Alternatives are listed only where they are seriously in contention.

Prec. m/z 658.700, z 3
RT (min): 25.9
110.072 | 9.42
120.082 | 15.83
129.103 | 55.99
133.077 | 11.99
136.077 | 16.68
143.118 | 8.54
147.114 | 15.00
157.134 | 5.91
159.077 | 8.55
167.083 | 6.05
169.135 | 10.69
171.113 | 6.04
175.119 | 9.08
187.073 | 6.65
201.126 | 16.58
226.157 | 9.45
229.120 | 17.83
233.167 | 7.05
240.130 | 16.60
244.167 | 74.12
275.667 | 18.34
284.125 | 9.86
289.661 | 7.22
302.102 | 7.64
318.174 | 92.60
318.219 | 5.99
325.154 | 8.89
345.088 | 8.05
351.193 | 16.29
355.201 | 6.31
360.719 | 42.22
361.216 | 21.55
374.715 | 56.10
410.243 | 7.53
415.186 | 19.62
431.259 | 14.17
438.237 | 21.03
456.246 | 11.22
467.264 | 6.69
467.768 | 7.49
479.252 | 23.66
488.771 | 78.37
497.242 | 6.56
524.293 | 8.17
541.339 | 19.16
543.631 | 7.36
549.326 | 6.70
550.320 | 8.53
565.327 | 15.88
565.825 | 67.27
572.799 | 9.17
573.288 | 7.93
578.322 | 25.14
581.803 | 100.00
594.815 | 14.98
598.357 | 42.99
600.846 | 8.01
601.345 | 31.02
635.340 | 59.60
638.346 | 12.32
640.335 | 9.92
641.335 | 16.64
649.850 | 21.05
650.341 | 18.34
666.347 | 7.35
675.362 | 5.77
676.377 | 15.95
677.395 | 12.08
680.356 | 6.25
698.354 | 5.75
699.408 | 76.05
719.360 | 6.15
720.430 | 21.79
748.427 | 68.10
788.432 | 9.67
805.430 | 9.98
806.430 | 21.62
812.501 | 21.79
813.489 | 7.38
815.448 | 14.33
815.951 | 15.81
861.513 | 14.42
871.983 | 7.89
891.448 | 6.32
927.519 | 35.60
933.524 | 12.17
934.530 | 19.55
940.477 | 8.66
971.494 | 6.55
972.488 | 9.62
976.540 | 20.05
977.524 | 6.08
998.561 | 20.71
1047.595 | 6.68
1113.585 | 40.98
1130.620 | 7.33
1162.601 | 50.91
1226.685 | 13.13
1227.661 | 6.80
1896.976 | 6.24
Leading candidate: RGHQVGILDADITGPSIPK [99%]
PTMs: none; Intensity explained: 64%; Bond coverage: 14 of 18; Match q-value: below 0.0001; Measured neutral mass: 1973.078 Da; Residues whose order the peaks leave open: R1-H3, P15-I17
Labelled peaks: {"110.072": "imm. H", "129.103": "y1-H2O+", "143.118": "int(GI-CO)", "147.114": "y1+", "159.077": "int(TG)", "171.113": "int(GI)", "187.073": "int(DA)", "201.126": "int(SI)", "226.157": "y2-H2O+", "229.120": "int(LD)", "240.130": "b4++", "244.167": "y2+", "289.661": "b5++", "302.102": "int(DAD)", "318.174": "b6++", "351.193": "b3+", "355.201": "int(GPSI)", "374.715": "b7++", "415.186": "int(LDAD)", "431.259": "b8++", "479.252": "b4+", "488.771": "b9++", "524.293": "b10++", "541.339": "y5+", "572.799": "b11-H2O++", "573.288": "b11-NH3++", "578.322": "b5+", "581.803": "b11++", "598.357": "y6+", "635.340": "b6+", "638.346": "b12++", "680.356": "b13-NH3++", "699.408": "y7+", "720.430": "a7+", "748.427": "b7+", "812.501": "y8+", "861.513": "b8+", "871.983": "y17-H2O++", "927.519": "y9+", "976.540": "b9+", "998.561": "y10+", "1113.585": "y11+", "1162.601": "b11+", "1226.685": "y12+"}

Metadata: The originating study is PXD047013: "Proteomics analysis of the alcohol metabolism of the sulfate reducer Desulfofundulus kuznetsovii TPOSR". The sample under study is from Desulfofundulus sp. TPOSR. The sample: strain: TPOSR (DSM 110707); genome: GCF_011393055.1; material: cells; treatment: lactate (20 mM) as electron donor; time: mid-exponential phase. Digestion of the proteins employed trypsin. The instrument in this experiment was Orbitrap Exploris 480; ions were fragmented by HCD.